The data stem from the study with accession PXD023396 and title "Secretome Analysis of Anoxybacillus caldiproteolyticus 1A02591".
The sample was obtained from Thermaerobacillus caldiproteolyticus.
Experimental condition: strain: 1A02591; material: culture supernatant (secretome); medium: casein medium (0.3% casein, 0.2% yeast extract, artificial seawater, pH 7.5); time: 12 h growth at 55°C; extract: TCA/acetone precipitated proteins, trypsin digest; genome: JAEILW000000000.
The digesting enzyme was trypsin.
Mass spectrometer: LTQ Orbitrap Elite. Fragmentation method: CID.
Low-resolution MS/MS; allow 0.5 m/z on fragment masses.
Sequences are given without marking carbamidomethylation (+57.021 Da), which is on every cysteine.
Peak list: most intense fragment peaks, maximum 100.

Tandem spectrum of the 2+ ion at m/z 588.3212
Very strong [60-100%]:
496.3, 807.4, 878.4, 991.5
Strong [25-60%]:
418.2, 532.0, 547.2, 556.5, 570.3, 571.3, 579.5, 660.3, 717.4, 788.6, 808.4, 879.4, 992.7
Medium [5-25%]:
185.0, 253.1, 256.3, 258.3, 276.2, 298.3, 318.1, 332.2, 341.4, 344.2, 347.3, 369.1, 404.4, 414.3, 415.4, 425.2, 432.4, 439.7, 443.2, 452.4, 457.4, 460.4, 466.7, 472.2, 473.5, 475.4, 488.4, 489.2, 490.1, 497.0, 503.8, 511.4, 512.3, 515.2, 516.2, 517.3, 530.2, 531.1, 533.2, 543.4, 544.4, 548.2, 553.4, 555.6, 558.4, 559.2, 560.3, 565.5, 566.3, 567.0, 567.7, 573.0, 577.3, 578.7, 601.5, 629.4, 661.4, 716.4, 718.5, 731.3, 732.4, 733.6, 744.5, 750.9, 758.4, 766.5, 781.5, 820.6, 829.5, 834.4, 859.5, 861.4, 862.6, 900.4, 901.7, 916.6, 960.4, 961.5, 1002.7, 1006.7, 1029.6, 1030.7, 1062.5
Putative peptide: IALAM(ox)IEAAEK
Reliability: 99%
Theoretical neutral mass: 1174.6268 Da
Precursor error: +0.9 ppm
Matched intensity: 50%
Bonds covered: 10 of 10
Precursor neutral mass: 1174.628 Da
Order taken from the database: none
Fragment annotation: 185.0: b2; 276.2: y2; 298.3: b3; 369.1: b4; 418.2: y4; 439.7: y8^2; 496.3: y9^2; 516.2: b5; 530.2: y5-17; 532.0: y10^2; 547.2: y5; 548.2: y5 isotope; 579.5: precursor-18^2; 629.4: b6; 660.3: y6; 661.4: y6 isotope; 758.4: b7; 807.4: y7; 808.4: y7 isotope; 829.5: b8; 861.4: y8-17; 878.4: y8; 879.4: y8 isotope; 900.4: b9; 991.5: y9; 992.7: y9 isotope; 1029.6: b10; 1062.5: y10